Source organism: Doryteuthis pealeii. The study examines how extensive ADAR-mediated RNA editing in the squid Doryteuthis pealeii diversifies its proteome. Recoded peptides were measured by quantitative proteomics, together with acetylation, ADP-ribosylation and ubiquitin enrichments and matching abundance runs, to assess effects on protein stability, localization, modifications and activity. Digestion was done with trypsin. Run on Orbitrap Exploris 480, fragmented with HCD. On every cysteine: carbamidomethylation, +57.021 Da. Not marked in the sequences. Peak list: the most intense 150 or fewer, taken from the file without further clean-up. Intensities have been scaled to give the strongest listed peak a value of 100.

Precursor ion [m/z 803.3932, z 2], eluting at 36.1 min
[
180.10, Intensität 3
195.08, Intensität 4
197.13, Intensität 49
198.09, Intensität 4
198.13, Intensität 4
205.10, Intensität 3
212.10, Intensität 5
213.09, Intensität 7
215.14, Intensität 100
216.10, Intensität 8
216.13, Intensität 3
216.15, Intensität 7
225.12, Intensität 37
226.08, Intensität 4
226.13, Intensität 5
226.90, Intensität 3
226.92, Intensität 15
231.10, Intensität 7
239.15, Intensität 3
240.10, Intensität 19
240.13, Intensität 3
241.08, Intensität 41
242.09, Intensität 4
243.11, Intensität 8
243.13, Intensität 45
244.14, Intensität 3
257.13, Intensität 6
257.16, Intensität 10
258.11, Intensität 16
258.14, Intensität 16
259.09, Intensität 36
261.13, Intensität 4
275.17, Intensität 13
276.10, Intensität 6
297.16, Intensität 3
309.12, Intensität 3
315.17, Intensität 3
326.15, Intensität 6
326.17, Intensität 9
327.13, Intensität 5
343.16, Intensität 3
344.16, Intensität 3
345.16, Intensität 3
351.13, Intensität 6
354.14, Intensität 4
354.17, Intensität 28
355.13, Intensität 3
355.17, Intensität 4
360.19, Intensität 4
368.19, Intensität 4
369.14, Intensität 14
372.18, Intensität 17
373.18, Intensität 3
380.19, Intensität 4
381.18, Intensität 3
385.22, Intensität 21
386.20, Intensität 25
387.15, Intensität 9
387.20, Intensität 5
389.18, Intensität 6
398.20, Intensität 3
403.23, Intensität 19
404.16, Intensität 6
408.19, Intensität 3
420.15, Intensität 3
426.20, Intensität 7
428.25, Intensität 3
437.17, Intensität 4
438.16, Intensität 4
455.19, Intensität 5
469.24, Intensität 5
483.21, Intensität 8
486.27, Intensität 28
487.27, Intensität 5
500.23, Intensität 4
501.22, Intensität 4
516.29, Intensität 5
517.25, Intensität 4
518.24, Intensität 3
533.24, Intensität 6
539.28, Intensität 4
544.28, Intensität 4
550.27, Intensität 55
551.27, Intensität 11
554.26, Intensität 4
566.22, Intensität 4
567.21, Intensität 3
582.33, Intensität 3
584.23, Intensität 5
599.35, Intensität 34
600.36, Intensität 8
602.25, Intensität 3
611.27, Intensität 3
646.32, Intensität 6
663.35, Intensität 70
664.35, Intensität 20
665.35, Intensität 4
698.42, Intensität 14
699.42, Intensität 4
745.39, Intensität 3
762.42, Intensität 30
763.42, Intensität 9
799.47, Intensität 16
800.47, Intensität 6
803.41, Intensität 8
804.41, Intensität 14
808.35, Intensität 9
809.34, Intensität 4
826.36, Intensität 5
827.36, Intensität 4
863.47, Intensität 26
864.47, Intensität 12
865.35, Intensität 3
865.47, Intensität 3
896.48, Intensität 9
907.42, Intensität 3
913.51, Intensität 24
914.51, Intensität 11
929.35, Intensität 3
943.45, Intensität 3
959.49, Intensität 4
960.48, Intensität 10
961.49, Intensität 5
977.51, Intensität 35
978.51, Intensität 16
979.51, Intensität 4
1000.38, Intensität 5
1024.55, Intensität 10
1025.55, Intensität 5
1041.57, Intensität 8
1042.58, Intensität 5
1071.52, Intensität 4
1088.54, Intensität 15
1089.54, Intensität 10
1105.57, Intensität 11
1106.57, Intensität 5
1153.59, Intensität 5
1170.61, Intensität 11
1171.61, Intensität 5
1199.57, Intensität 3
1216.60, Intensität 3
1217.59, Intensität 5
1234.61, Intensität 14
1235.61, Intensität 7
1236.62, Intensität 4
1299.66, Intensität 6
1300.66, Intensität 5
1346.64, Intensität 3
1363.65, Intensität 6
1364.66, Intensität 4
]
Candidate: ELEEQNTVLM[Oxidation]QQK (high)
Modified residues: oxidation on M10; Calculated monoisotopic mass: 1604.7716 Da; Error: +0.2 ppm; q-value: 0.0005; Stretches of unproven order: E1-L2, Q12-K13
Assignments: 198.09: int. NT-H2O, 215.14: a2, 216.10: int. NT, 216.15: a2 isotope, 225.12: b2-H2O, 226.13: b2-H2O isotope, 231.10: int. EE-CO, 240.10: int. EQ-H2O, 241.08: int. EE-H2O, 242.09: int. EE-H2O isotope, 243.11: int. QN, 243.13: b2, 244.14: b2 isotope, 257.13: int. QQ, 257.16: y2-H2O, 258.11: int. EQ, 258.14: y2-NH3, 259.09: int. EE, 261.13: int. LM[Oxidation], 275.17: y2, 276.10: int. M[Oxidation]Q, 297.16: int. NTV-H2O, 315.17: int. NTV, 326.15: int. QNT-H2O, 344.16: int. QNT, 354.17: b3-H2O, 355.17: b3-H2O isotope, 360.19: int. VLM[Oxidation], 369.14: int. EEQ-H2O, 372.18: b3, 373.18: b3 isotope, 385.22: y3-H2O, 386.20: y3-NH3, 387.15: int. EEQ, 387.20: y3-NH3 isotope, 389.18: int. LM[Oxidation]Q, 403.23: y3, 404.16: int. M[Oxidation]QQ, 428.25: int. NTVL, 483.21: b4-H2O, 486.27: y4-CH4SO, 487.27: y4-CH4SO isotope, 500.23: int. LEEQ, 501.22: b4, 517.25: int. LM[Oxidation]QQ, 533.24: y4-NH3, 544.28: y9-H2O^2, 550.27: y4, 551.27: y4 isotope, 599.35: y5-CH4SO, 600.36: y5-CH4SO isotope, 611.27: b5-H2O, 646.32: y5-NH3, 663.35: y5, 664.35: y5 isotope, 665.35: y5 2nd isotope, 698.42: y6-CH4SO, 699.42: y6-CH4SO isotope, 745.39: y6-NH3, 762.42: y6, 763.42: y6 isotope, 799.47: y7-CH4SO, 800.47: y7-CH4SO isotope, 826.36: b7-H2O, 827.36: b7-H2O isotope, 863.47: y7, 864.47: y7 isotope, 865.47: y7 2nd isotope, 913.51: y8-CH4SO, 914.51: y8-CH4SO isotope, 959.49: y8-H2O, 960.48: y8-NH3, 961.49: y8-NH3 isotope, 977.51: y8, 978.51: y8 isotope, 979.51: y8 2nd isotope, 1041.57: y9-CH4SO, 1042.58: y9-CH4SO isotope, 1088.54: y9-NH3, 1089.54: y9-NH3 isotope, 1105.57: y9, 1106.57: y9 isotope, 1170.61: y10-CH4SO, 1171.61: y10-CH4SO isotope, 1216.60: y10-H2O, 1217.59: y10-NH3, 1234.61: y10, 1235.61: y10 isotope, 1236.62: y10 2nd isotope, 1299.66: y11-CH4SO, 1300.66: y11-CH4SO isotope, 1346.64: y11-NH3, 1363.65: y11, 1364.66: y11 isotope